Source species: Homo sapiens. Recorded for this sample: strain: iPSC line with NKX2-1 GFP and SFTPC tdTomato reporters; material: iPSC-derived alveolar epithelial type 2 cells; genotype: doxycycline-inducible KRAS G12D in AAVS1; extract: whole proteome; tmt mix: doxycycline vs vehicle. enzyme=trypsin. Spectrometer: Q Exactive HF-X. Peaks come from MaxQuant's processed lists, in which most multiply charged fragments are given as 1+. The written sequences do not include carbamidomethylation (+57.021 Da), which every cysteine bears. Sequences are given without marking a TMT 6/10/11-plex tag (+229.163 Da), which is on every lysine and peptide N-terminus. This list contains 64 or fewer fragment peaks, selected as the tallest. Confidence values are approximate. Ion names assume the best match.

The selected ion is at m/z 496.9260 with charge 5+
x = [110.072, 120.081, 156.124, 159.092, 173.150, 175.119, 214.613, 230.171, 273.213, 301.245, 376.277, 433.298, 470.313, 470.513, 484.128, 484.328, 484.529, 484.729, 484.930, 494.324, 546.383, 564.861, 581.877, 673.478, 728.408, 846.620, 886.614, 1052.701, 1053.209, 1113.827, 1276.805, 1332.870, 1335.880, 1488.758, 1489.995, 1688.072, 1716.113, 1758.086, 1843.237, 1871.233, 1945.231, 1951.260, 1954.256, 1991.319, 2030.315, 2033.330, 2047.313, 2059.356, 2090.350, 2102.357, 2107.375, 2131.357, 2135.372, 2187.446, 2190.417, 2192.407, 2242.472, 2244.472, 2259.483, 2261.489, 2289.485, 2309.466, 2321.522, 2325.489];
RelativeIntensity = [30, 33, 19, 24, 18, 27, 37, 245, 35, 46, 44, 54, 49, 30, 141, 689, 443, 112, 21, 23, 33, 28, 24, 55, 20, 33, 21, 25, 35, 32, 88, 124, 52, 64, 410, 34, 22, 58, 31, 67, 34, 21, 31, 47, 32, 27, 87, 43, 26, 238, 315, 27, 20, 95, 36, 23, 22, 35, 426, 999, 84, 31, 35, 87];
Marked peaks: 376.277 y1 +K | 433.298 y2 +G | 546.383 y3 +L | 1276.805 y7 | 1991.319 y9 +KK | 1052.701 y10²⁺ +L | 1871.233 b8-CH4SO | 2030.315 b9-H2O | 484.128 precursor-CH4SO⁵⁺ | 120.081 immonium F | 230.171 whole tag | 1053.209 y10²⁺ 13C
Sequence: M[+15.9949]LKKPKFELGK (90%)
Modified residues: oxidation on M1; Calculated monoisotopic mass: 2479.5938 Da; Explained intensity: 14%; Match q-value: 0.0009; Protein's organism: Homo sapiens; Observed mass: 2479.594 Da